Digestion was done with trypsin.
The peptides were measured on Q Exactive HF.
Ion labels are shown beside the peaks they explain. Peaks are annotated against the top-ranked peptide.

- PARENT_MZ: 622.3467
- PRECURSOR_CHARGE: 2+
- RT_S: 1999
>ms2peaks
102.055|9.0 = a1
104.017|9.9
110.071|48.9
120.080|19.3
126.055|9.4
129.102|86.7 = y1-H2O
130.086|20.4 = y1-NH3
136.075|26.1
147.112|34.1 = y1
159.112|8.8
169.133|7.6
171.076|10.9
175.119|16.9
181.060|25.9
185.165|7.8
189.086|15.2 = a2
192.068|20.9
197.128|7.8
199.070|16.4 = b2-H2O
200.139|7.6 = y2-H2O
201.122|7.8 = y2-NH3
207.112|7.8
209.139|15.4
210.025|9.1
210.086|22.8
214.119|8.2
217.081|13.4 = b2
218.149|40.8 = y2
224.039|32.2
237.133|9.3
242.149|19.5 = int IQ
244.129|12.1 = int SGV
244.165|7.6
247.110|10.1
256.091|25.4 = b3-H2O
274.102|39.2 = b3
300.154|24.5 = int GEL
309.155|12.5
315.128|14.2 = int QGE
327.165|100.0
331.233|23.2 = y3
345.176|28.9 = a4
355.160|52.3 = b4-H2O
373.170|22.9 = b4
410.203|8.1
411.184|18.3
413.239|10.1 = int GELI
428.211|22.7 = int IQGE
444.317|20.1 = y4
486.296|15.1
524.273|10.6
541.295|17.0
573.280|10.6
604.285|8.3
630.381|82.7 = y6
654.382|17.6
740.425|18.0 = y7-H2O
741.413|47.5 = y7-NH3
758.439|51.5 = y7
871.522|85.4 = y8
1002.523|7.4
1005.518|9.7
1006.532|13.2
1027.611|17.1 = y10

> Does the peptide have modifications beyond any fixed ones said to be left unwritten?
No, nothing to report.

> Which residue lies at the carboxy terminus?
That is lysine (K).

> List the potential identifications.
ESGVIQGELIAK, 0.99